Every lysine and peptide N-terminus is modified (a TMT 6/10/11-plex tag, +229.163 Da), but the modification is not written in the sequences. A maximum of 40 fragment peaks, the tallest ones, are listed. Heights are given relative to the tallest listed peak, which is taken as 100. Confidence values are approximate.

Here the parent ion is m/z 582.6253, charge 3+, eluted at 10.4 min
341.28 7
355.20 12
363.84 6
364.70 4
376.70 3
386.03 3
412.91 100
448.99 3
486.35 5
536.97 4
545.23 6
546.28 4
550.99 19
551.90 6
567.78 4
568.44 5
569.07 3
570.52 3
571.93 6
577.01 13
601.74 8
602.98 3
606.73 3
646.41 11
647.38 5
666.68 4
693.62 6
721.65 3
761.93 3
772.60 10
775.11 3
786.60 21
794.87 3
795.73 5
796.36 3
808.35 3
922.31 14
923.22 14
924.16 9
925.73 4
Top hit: RPPEDFETPSGER
Conf.: confident, 99%
PTMs: only the fixed ones
Chemical formula: C72[13C]4H117N20[15N]O26
Precursor mass error: -2.4 ppm
Intensity explained: 62%
Bonds covered: 6 of 12
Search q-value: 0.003
Protein: General transcription factor 3C polypeptide 2 (GTF3C2, Q8WUA4)
Location: 170-182
Organism: Homo sapiens
Ions assigned:
341.28 7 none
355.20 12 b(4)^2+
363.84 6 none
364.70 4 none
376.70 3 none
386.03 3 none
412.91 100 b(5)^2+
448.99 3 none
486.35 5 b(6)^2+
536.97 4 none
545.23 6 y(5)
546.28 4 none
550.99 19 b(7)^2+
551.90 6 none
567.78 4 none
568.44 5 none
569.07 3 none
570.52 3 none
571.93 6 none
577.01 13 precursor-H2O^3+
601.74 8 b(8)^2+
602.98 3 none
606.73 3 none
646.41 11 y(6)
647.38 5 y(6) iso1
666.68 4 none
693.62 6 none
721.65 3 none
761.93 3 none
772.60 10 none
775.11 3 none
786.60 21 b(12)^2+
794.87 3 none
795.73 5 none
796.36 3 none
808.35 3 none
922.31 14 y(8)
923.22 14 none
924.16 9 none
925.73 4 none

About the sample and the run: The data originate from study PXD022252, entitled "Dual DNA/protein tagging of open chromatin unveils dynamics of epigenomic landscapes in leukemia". Biological source: Homo sapiens. Recorded for this sample: material: nuclear lysate; extract: streptavidin enrichment of biotin-tagged chromatin proteins. Proteolytic enzyme: trypsin. Acquired on LTQ Orbitrap with CID. Fragment m/z values are accurate only to about 0.5.